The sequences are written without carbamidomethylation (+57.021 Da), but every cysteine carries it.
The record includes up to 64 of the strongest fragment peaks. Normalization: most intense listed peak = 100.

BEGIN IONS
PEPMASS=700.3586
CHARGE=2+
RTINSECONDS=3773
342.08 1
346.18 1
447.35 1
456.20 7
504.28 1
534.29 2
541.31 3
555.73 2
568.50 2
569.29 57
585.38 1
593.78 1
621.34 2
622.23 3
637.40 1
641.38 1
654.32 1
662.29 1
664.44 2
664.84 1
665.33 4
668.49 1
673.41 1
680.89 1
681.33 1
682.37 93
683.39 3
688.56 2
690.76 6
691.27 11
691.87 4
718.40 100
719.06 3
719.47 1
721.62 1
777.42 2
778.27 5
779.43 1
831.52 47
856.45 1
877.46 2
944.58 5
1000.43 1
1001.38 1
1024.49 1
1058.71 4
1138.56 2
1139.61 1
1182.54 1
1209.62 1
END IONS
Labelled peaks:
mz,ion
534.29,y6
621.34,y7 +S
718.40,y8 +P
831.52,y9 +I
944.58,y10 +I
1058.71,y11 +N
456.20,b5
569.29,b6 +I
682.37,b7 +I
664.44,b7-H2O
665.33,b7-NH3
541.31,a6
691.27,parent-H2O^2+
683.39,b7 13C
Peptide: (fo)-GAGQNIIPSSTGAAK, 90%
Molecular formula: C58H98N18O22 | Mass error: -5.5 ppm | Explained intensity: 84% | Cleavages seen: 6 of 14 | Measured neutral mass: 1398.703 Da | Stretches of unproven order: G1-Q4, S10-K15

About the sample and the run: Sample source (organism): Prymnesium parvum. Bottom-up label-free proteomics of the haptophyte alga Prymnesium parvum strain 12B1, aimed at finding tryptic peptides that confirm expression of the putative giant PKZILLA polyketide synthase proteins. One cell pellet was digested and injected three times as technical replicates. The protease used was trypsin. Mass spectrometer Orbitrap Fusion, fragmentation CID. Low-resolution MS/MS; allow 0.5 m/z on fragment masses.